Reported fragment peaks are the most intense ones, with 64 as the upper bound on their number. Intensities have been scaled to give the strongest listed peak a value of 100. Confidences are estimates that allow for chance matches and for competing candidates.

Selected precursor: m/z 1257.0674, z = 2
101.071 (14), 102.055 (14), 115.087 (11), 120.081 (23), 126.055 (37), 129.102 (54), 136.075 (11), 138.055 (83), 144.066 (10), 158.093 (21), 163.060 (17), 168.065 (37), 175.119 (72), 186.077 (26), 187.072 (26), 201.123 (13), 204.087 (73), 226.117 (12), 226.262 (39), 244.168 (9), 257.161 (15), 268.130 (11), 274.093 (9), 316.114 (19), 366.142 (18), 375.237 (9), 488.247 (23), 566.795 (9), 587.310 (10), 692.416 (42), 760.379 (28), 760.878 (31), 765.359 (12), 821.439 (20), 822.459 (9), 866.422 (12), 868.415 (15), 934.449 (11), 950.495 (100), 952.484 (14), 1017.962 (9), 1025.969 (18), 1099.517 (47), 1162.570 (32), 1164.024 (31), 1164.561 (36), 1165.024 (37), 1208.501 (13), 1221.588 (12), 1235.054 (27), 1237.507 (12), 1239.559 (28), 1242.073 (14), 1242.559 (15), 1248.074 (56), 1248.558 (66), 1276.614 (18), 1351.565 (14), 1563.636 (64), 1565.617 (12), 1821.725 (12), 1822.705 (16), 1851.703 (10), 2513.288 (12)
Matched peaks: 175.119 [y(1) +R]; 375.237 [y(3) +TV]; 692.416 [y(6) +GLF]; 821.439 [y(7) +E]; 950.495 [y(8) +E]; 1162.570 [y(10) +PD]; 1276.614 [y(11) +N]; 760.379 [y(13)(2+) +SR]; 868.415 [y(15)(2+) +SE]; 1025.969 [y(18)(2+) +PSM]; 1099.517 [y(19)(2+) +F]; 1164.024 [y(20)(2+) +E]; 187.072 [b(2) +GE]; 316.114 [b(3) +E]; 1237.507 [b(11)]; 1351.565 [b(12) +N]; 1563.636 [b(14) +PD]; 1821.725 [b(16) +EE]; 158.093 [y(1)-NH3]; 257.161 [y(2)-NH3]; 1248.074 [parent-H2O(2+)]; 1248.558 [parent-NH3(2+)]; 201.123 [internal-TV]; 102.055 [imm E]; 120.081 [imm F]; 760.878 [y(13)(2+)+i]
Best candidate: GEEFPSMSESRNPDEEGLFTVR (confidence 0.99)
Mods: none; Calculated mass: 2512.1176 Da; Intensity explained: 50%

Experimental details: Proteolytic enzyme: trypsin. The mass spectrometer was Orbitrap Exploris 480.